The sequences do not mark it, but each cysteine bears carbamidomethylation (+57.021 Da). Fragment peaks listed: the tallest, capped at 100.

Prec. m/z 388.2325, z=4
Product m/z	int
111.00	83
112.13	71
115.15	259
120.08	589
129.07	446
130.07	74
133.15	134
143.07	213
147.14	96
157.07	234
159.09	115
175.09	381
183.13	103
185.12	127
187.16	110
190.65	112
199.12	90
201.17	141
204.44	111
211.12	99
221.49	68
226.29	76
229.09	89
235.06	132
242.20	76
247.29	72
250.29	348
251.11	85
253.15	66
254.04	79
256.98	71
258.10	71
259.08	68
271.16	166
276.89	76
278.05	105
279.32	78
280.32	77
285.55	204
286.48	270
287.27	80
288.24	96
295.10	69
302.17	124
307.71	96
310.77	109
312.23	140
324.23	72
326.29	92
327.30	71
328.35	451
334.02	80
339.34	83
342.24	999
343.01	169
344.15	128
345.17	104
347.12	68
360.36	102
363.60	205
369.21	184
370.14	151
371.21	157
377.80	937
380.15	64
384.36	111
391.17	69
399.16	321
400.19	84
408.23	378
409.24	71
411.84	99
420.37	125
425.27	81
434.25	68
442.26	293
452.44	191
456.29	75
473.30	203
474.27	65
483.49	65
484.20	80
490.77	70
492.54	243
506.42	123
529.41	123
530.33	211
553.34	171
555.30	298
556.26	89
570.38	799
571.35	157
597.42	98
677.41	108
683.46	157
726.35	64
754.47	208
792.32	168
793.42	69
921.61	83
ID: NRHFQAILPLRGK [near certain]
Modified residues: none
Formula: C70H116N24O16
Backbone bonds with an ion: 8 of 12
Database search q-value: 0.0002
From protein: DNA gyrase subunit B (gyrB, A0A147I3A0)
Residues the ladder does not order: N1-R2, Q5-A6, L10-G12
Identified fragments:
ion	m/z
y1 +K	147.14
y4 +LRG	473.30
y5 +P	570.38
y6 +L	683.46
y7(2+) +I	399.16
b2 +NR	271.16
b3 +H	408.23
b4 +F	555.30
b6 +QA	754.47
b6(2+)	377.80
b8(2+) +IL	490.77
y1-18	129.07
y2-17	187.16
y4-17	456.29
y5-17	553.34
b2-18	253.15
b3-17	391.17
a3	380.15
immonium F	120.08
b3 iso1	409.24
y4 iso1	474.27
b4 iso1	556.26
y5 iso1	571.35

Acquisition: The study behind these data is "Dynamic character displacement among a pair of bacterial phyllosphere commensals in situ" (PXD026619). The study's record names Rhizobium sp. Leaf68 and Sphingomonas sp. Leaf257. Proteins were cut into peptides with trypsin. Acquisition details: instrument Orbitrap Fusion, fragmentation HCD. Fragment masses are of low resolution, good to about 0.5 m/z.